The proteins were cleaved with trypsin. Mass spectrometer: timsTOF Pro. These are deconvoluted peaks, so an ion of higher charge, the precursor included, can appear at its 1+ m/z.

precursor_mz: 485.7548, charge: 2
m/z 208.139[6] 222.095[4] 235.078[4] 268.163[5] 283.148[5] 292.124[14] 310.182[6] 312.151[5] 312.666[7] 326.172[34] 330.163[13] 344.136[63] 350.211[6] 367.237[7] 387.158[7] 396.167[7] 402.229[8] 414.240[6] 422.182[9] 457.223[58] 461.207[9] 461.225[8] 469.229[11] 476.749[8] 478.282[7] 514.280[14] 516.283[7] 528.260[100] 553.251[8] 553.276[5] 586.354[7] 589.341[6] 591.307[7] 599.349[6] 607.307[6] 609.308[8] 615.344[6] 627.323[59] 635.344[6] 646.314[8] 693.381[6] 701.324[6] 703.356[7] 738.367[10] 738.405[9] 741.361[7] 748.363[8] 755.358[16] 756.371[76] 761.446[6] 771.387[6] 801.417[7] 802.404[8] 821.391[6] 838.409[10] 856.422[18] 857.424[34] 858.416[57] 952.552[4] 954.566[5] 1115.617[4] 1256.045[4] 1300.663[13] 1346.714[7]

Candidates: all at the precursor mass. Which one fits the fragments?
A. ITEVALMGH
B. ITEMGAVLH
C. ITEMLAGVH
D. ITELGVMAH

Answer: A, ITEVALMGH. Matches among the b and y ions: 7 for A, 3 for B, 3 for C and 5 for D.

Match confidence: high
Matched peaks:
* 326.172 = b3-H2O
* 330.163 = internal TEV
* 344.136 = y3
* 457.223 = y4
* 476.749 = prec-H2O^2
* 514.280 = b5
* 528.260 = y5
* 627.323 = y6
* 738.367 = y7-H2O
* 756.371 = y7
* 857.424 = y8